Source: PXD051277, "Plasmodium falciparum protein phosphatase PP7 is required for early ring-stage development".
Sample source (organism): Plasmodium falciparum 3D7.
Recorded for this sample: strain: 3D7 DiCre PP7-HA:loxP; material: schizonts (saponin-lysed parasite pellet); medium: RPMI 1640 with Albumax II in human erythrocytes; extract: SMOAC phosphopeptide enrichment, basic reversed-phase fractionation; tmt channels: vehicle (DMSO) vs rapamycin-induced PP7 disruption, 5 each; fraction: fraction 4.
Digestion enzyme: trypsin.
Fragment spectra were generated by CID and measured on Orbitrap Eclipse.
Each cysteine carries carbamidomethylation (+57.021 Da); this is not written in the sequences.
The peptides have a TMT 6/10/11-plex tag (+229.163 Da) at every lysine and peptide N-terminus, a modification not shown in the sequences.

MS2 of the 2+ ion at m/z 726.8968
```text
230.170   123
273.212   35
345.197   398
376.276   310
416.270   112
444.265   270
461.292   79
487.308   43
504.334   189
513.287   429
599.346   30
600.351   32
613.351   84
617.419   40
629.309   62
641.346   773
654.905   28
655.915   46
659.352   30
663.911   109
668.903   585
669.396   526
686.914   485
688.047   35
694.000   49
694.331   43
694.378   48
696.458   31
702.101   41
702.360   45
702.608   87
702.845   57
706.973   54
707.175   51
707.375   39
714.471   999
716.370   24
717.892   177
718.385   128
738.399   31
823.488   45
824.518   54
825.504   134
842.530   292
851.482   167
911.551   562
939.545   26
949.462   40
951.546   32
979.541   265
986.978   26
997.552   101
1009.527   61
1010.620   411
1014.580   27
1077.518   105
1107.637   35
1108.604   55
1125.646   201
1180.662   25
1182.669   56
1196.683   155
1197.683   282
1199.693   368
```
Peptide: DVS[Phospho]QPLQK 99%
Mods: phosphorylation on S3 | Formula: C55[13C]8H108N13[15N]2O21P | Explained intensity: 60% | Species: Plasmodium falciparum
Marked peaks: y4 (714.471); b4-H3PO4 (641.346); y6-H3PO4 (911.551); b3-H3PO4 (513.287); y7-H3PO4 (1010.620); b1 (345.197); y1 (376.276); y5 (842.530); b2 (444.265); b7-H3PO4 (979.541); y2 (504.334); precursor-H2O^2 (717.892); b6-H3PO4 (851.482); y5-NH3 (825.504); precursor-NH3^2 (718.385); whole tag (230.170); a2 (416.270); b7 (1077.518); y6 (1009.527); y7 (1108.604); y2-NH3 (487.308); y3 (617.419); b6 (949.462); y4-H2O (696.458); b5-H3PO4 (738.399)